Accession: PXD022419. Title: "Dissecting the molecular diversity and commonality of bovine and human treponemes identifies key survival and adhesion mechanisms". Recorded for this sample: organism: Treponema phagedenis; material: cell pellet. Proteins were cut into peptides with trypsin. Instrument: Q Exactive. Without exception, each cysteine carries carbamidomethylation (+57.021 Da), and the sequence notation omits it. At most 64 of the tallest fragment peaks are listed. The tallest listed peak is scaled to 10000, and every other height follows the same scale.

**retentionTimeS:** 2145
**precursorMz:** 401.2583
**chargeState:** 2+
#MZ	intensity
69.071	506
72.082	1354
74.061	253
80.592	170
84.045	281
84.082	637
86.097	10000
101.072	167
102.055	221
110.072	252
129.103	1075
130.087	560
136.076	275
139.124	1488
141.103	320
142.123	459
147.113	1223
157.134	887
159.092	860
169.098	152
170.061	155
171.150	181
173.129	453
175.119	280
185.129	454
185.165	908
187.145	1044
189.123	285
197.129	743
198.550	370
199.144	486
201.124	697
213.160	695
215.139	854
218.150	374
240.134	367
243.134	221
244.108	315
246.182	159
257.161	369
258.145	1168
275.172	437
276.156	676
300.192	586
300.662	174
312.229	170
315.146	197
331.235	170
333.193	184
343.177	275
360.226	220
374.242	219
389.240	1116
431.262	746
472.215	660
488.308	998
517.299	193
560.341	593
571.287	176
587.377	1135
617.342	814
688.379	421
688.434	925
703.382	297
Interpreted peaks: imm. L/I = 86.097; imm. V = 72.082; y(1) = 147.113; y(2)-H2O = 258.145; y(5) = 587.377; y(3) = 389.240; y(1)-H2O = 129.103; a(2) = 187.145; y(4) = 488.308; internal VL-CO = 185.165; b(2) = 215.139; b(2)-H2O = 197.129; internal TV = 201.124; internal VL = 213.160; y(2) = 276.156; imm. K-NH3 = 84.082; internal TVV = 300.192; y(1)-NH3 = 130.087; internal VV = 199.144; internal TV-CO = 173.129; imm. E-H2O = 84.045; imm. T = 74.061; internal LE = 243.134; imm. E = 102.055; internal VV-CO = 171.150; internal VVL = 312.229
Match: ITVVLEK (0.99)
Elemental formula: C37H68N8O11
Error: +1.6 ppm
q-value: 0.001
Order not shown by the fragments: I1-T2
Probably mixed in: IAWGVQK, charge 2, m/z 401.24; its peaks: b(2) = 185.129; y(2) = 275.172; y(3) = 374.242; y(4) = 431.262; y(5) = 617.342; y(6) = 688.379